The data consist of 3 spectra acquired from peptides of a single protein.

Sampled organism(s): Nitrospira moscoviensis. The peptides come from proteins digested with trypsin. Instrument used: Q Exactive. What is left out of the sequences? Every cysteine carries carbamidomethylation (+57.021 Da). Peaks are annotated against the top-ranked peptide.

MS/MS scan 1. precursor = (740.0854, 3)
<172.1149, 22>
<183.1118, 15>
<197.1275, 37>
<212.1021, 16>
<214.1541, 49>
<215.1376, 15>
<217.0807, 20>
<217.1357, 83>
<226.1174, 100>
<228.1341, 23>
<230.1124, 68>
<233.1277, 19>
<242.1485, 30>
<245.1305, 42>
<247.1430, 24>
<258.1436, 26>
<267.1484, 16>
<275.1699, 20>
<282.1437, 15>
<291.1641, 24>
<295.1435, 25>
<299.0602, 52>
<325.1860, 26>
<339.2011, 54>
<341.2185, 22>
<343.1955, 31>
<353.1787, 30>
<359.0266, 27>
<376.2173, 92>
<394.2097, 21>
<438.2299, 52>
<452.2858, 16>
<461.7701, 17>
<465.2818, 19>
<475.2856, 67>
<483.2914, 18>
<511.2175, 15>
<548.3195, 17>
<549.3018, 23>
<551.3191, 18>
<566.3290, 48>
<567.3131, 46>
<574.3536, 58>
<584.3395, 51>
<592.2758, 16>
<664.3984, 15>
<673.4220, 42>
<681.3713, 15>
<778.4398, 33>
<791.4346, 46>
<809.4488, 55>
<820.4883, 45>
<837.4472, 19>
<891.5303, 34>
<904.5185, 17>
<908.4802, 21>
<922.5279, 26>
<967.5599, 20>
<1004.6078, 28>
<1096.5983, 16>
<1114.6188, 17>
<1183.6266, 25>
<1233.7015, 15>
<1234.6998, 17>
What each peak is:
  226.1174 internal-PQ
  376.2173 y3
  230.1124 internal-TQ
  475.2856 y4
  574.3536 y5
  809.4488 b8
  339.2011 internal-PQI
  584.3395 b6
  214.1541 a2
  566.3290 b6-H2O
  567.3131 b6-NH3
  791.4346 b8-H2O
  820.4883 y7
  673.4220 y6
  197.1275 internal-LT-H2O
  343.1955 internal-GALT
  353.1787 b4-NH3
  242.1485 b2
  258.1436 y2-NH3
  922.5279 b9
  1183.6266 y10
  295.1435 internal-FF
  247.1430 internal-FV
  394.2097 internal-FFV
  967.5599 y8
  275.1699 y2
  217.0807 internal-SE
  465.2818 b5-H2O
  483.2914 b5
  904.5185 b9-H2O
  267.1484 internal-FF-CO
  212.1021 internal-TQ-H2O
  452.2858 internal-PQIL
  1096.5983 y9
  215.1376 internal-LT
  511.2175 internal-SEFF
  282.1437 b3-NH3
Peptide call: QIGALTPQILSEFFVVVTQK
Confidence: 0.99
Other possibilities: n/a

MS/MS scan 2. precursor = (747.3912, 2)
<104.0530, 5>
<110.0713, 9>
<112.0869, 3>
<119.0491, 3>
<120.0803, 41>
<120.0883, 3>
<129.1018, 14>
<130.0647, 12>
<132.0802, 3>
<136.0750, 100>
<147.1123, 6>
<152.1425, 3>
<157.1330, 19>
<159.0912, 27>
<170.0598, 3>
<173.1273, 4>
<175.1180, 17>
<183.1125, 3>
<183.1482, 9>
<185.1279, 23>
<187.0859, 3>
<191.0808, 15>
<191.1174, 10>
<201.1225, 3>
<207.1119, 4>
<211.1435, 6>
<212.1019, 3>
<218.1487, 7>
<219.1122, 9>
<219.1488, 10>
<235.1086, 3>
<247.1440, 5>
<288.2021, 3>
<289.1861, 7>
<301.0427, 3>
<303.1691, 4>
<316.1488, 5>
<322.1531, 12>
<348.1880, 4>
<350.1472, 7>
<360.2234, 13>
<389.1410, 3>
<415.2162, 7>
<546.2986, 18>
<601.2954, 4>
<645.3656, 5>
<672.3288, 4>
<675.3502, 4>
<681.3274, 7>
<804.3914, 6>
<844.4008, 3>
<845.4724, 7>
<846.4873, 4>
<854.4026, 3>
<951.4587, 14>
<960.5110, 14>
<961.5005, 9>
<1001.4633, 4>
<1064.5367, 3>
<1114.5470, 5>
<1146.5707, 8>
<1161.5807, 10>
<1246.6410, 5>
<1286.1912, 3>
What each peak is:
  136.0750 immonium Y
  159.0912 immonium W
  185.1279 b2
  157.1330 a2
  546.2986 y5
  960.5110 y9
  129.1018 y1-H2O
  360.2234 y4
  322.1531 internal-YW-CO
  845.4724 y8
  218.1487 y2
  415.2162 internal-DSLV
  289.1861 y3
  350.1472 internal-YW
  147.1123 y1
  316.1488 internal-DSL
  645.3656 y6
  207.1119 internal-AY-CO
  348.1880 b3
  389.1410 internal-WDS
  235.1086 internal-AY
  201.1225 y2-NH3
Peptide call: LAYWDSLVWAAAK
Confidence: 0.99
Other possibilities: n/a

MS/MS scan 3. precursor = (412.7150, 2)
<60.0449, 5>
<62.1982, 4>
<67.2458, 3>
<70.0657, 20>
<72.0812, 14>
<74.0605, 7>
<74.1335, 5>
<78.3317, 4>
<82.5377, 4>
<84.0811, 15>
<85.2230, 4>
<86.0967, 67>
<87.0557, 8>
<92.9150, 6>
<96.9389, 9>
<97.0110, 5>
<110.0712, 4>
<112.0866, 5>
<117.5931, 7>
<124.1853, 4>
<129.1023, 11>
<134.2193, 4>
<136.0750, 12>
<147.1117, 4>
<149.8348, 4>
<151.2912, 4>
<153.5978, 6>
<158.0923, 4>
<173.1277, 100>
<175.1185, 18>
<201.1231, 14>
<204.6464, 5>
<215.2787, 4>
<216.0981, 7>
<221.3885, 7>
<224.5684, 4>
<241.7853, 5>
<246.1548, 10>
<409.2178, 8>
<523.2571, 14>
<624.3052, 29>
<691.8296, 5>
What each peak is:
  173.1277 a2
  86.0967 immonium L/I
  624.3052 y5
  175.1185 y1
  523.2571 y4
  201.1231 b2
  136.0750 immonium Y
  246.1548 y2
  87.0557 immonium N
  409.2178 y3
  216.0981 internal-TN
  74.0605 immonium T
  112.0866 immonium R-NH3
  60.0449 a1
  158.0923 y1-NH3
Peptide call: SLTNYAR
Confidence: 0.99
Other possibilities: n/a

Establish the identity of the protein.
PIN domain-containing protein (NITMOv2_3055, A0A0K2GF36).

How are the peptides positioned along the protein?
QIGALTPQILSEFFVVVTQK (40-59), SLTNYAR (72-78), LAYWDSLVWAAAK (102-114).

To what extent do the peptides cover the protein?
40 of 152 residues, which is 26%.